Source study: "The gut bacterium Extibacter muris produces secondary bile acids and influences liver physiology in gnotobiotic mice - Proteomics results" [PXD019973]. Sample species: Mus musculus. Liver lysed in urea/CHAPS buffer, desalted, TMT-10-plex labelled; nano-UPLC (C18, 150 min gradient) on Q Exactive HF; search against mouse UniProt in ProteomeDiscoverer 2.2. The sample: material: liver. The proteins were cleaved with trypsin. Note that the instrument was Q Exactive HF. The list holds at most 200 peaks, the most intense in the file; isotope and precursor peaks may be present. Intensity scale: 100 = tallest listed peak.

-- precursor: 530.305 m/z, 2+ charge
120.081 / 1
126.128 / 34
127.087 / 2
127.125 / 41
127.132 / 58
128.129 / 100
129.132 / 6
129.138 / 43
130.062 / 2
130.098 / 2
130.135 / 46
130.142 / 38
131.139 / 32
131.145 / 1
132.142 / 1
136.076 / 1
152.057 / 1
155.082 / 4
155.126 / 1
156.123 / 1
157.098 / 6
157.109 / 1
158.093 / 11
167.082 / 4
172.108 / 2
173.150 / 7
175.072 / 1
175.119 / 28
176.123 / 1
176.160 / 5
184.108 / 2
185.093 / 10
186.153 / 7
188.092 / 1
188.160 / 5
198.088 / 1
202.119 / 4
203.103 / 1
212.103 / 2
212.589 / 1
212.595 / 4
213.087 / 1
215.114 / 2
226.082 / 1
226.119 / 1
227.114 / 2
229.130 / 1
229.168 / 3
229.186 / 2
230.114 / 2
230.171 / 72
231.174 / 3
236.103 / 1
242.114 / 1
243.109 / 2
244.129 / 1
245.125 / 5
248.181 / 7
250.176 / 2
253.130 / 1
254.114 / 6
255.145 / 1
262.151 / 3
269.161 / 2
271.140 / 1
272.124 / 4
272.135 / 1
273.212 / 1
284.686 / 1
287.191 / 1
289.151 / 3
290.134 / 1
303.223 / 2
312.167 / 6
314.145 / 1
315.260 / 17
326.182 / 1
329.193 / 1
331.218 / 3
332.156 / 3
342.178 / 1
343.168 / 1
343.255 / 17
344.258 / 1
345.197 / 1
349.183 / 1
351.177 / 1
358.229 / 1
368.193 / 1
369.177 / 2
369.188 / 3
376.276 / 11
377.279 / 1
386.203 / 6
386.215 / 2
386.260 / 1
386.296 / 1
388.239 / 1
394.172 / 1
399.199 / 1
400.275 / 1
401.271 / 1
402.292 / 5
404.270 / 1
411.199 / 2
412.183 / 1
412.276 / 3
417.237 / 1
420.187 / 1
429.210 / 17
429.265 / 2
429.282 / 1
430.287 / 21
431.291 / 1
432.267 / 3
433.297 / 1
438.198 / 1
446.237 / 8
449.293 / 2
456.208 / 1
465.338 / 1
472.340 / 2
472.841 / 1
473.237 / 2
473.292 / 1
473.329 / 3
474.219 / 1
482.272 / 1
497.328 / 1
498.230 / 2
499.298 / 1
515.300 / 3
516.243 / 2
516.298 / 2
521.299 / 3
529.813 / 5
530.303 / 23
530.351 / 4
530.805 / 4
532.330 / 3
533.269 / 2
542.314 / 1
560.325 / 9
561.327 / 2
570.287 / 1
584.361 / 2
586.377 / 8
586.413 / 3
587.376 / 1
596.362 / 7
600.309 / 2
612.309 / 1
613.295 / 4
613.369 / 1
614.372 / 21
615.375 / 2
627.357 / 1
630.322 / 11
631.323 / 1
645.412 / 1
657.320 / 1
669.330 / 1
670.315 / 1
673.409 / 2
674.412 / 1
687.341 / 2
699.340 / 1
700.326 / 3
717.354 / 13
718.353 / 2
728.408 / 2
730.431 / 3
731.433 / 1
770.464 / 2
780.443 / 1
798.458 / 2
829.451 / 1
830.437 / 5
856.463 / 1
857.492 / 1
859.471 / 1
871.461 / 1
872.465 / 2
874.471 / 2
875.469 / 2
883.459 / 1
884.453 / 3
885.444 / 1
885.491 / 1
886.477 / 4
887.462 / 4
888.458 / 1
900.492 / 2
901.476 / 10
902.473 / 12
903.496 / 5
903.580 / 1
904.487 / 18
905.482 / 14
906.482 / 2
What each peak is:
- tag reporter, 126.128
- tag reporter, 127.125
- tag reporter, 127.132
- tag reporter, 128.129
- tag reporter, 129.132
- tag reporter, 129.138
- tag reporter, 130.135
- tag reporter, 130.142
- tag reporter, 131.139
- tag reporter, 131.145
- tag reporter 13C, 132.142
- y1-H2O, 157.109
- y1-NH3, 158.093
- y1, 175.119
- y1 13C, 176.123
- cleaved tag, 230.171
- cleaved tag 13C, 231.174
- y2-NH3, 245.125
- int SPS-H2O, 254.114
- y2, 262.151
- int SPS, 272.124
- a1, 315.260
- y3-NH3, 332.156
- b1, 343.255
- b1 13C, 344.258
- y3, 349.183
- int SPSP, 369.177
- a2, 402.292
- b2-H2O, 412.276
- y4-NH3, 429.210
- b2, 430.287
- b2 13C, 431.291
- y4, 446.237
- int PSPSS, 456.208
- y5-NH3, 516.243
- p-H2O++, 521.299
- p++, 530.303
- p++ 13C, 530.805
- y5, 533.269
- a4, 586.377
- a4 13C, 587.376
- b4-H2O, 596.362
- y6-H2O, 612.309
- y6-NH3, 613.295
- b4, 614.372
- b4 13C, 615.375
- y6, 630.322
- y6 13C, 631.323
- y7-H2O, 699.340
- y7-NH3, 700.326
- y7, 717.354
- y7 13C, 718.353
- a6, 770.464
- b6-H2O, 780.443
- b6, 798.458
- a7, 857.492
- b7, 885.491
Peptide: (+229.16)-LSPSPSSR
How sure: 99%
Elemental formula: C42[13C]4H79N12[15N]O15
Backbone bonds with an ion: 7 of 7
Precursor neutral mass: 1058.595 Da